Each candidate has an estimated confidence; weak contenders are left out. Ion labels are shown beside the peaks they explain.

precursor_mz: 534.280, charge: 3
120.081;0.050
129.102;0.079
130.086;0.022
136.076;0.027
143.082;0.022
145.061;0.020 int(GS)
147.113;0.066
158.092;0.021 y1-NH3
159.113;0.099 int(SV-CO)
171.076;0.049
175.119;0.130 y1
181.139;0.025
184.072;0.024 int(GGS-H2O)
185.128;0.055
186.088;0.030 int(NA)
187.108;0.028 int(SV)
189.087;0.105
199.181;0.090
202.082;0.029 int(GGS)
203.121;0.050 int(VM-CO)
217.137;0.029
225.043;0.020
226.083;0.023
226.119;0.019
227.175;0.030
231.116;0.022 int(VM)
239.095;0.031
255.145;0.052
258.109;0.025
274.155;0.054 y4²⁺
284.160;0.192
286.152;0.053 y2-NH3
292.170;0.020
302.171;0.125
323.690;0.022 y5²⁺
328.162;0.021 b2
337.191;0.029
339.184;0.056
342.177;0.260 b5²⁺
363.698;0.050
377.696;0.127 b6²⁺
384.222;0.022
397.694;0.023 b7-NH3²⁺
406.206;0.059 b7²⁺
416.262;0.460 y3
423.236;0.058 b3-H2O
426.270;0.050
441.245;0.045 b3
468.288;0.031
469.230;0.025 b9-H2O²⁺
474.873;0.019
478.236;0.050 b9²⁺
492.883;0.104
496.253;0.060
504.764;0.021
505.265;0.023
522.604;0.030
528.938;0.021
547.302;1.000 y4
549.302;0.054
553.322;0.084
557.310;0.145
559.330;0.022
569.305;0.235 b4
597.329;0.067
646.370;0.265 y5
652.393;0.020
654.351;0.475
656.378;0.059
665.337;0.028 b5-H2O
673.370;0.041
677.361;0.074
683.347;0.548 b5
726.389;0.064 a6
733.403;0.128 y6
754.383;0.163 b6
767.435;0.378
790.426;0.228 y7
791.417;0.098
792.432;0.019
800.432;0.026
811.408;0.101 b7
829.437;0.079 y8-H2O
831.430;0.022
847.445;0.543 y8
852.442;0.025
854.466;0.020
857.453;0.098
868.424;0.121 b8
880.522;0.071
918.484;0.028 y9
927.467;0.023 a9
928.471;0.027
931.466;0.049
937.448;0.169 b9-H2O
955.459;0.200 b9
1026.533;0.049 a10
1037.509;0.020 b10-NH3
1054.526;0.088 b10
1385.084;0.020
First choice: (ac)-ERIQNAGGSVMIQR
Assignment confidence: near certain, 99%
Lower-ranked matches: none in contention
Chemical formula: C65H113N23O22S | Monoisotopic mass: 1599.8151 Da | Cleavages seen: 11 of 13 | Order not fixed by the main ion series: E1-R2, I12-Q13

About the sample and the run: Source species: Homo sapiens. Conditions of this sample: strain: A549; material: cells; treatment: TNF-alpha; extract: FLAG-TNF receptor complex pull-down, in-gel digestion; method: SILAC labelling; fraction: 6. Proteins were cut into peptides with trypsin. The peptide ions were fragmented by HCD.